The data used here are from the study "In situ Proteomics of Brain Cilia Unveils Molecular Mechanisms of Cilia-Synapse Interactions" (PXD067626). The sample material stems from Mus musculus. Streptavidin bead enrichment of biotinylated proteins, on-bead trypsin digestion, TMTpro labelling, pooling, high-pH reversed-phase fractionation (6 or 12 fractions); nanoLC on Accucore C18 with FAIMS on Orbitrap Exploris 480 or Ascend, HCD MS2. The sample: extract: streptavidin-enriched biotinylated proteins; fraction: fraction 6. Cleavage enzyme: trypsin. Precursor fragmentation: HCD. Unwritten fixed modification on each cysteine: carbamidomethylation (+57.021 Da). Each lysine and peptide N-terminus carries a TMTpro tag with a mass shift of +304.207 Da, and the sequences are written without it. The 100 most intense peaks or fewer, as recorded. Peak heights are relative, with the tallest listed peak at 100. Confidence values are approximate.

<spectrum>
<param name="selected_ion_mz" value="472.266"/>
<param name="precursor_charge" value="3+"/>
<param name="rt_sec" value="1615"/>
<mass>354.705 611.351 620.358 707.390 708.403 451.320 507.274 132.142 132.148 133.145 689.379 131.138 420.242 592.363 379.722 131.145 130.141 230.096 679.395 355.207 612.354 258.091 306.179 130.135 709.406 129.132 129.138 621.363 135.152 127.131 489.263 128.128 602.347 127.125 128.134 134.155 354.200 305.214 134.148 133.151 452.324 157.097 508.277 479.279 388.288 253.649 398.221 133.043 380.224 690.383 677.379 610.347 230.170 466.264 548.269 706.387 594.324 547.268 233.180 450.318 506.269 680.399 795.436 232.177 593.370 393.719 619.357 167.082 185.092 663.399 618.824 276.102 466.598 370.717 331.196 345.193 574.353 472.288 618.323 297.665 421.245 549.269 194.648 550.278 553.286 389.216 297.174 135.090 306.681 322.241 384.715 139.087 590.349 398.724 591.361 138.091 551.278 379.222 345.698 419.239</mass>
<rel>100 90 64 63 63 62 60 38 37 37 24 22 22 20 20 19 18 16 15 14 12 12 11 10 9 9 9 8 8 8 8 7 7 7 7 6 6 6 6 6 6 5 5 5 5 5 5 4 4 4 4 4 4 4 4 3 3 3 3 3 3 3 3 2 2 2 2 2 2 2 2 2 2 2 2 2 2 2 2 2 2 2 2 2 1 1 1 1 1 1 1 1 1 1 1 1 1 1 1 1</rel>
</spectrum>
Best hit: DSLSPCK
Assignment confidence: 99%
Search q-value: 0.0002 | Protein match: MAGUK p55 subfamily member 2 (Mpp2, Q9WV34) | Protein's organism: Mus musculus | Residues the ladder does not order: none
Matched peaks: 127.125: tag reporter, 127.131: tag reporter, 128.128: tag reporter, 128.134: tag reporter, 129.132: tag reporter, 129.138: tag reporter, 130.135: tag reporter, 130.141: tag reporter, 131.138: tag reporter, 131.145: tag reporter, 132.142: tag reporter, 132.148: tag reporter, 133.043: immonium C(cam), 133.145: tag reporter, 133.151: tag reporter, 134.148: tag reporter, 134.155: tag reporter, 135.152: tag reporter, 157.097: internal SP-28, 167.082: internal SP-18, 185.092: internal SP, 230.096: internal PC-28, 258.091: internal PC, 297.665: y2-17(2+), 305.214: cleaved tag, 306.179: y2(2+), 306.681: y2(2+) M+1, 354.705: y3(2+), 355.207: y3(2+) M+1, 389.216: y4-18(2+), 398.221: y4(2+), 398.724: y4(2+) M+1, 420.242: b1, 421.245: b1 M+1, 451.320: y1, 452.324: y1 M+1, 466.264: parent-18(3+), 466.598: parent-18(3+) M+1, 479.279: a2, 489.263: b2-18, 507.274: b2, 508.277: b2 M+1, 592.363: a3, 593.370: a3 M+1, 594.324: y2-17, 602.347: b3-18, 611.351: y2, 612.354: y2 M+1, 620.358: b3, 621.363: b3 M+1, 679.395: a4, 680.399: a4 M+1, 689.379: b4-18, 690.383: b4-18 M+1, 707.390: b4, 708.403: y3, 709.406: y3 M+1, 795.436: y4